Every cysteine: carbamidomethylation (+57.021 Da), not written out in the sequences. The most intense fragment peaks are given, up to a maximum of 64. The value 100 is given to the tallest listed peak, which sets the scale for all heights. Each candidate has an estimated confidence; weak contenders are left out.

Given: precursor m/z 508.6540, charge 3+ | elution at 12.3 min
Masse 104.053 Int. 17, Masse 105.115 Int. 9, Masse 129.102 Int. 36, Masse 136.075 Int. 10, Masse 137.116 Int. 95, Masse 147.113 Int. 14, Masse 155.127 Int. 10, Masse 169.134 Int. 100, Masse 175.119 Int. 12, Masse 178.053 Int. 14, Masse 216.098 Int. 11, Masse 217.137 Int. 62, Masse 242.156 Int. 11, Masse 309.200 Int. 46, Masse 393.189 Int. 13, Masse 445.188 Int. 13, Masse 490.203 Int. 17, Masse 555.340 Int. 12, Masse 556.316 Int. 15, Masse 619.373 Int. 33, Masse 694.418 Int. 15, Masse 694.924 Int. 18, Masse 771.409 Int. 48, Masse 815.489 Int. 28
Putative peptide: K[Label:13C(6)15N(2)]PPEK[Label:13C(6)15N(2)]LPVSSK[Label:13C(6)15N(2)]PGK[Label:13C(6)15N(2)]
Conf.: strong
Modified residues: a heavy SILAC label on K1, a heavy SILAC label on K5, a heavy SILAC label on K11 and a heavy SILAC label on K14 | Theoretical neutral mass: 1522.9389 Da | Precursor mass error: +0.9 ppm | Share of listed intensity explained: 37% | Bonds covered: 5 of 13 | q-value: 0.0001 | Organism: Homo sapiens | Measured neutral mass: 1522.940 Da | Residues whose order the peaks leave open: P2-L6, P7-V8, S9-K11, P12-G13
Peak identities:
155.127	y1
309.200	y3
619.373	y6
815.489	y8
694.418	y13(2+)
137.116	y1-H2O
694.924	y13(2+) 13C

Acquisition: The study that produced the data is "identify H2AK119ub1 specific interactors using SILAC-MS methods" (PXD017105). The origin of the sample is Homo sapiens. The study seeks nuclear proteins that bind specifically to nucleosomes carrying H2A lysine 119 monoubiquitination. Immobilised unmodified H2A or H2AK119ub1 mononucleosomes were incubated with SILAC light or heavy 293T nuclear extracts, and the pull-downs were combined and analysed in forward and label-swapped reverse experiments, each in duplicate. Experimental condition: strain: HEK293T; material: nuclear extract pull-down; extract: mononucleosome pull-down, in-gel digest; bait: H2AK119ub1 mononucleosome and unmodified H2A mononucleosome mixed. The digestion used trypsin. MS instrument: Q Exactive | fragmentation: HCD.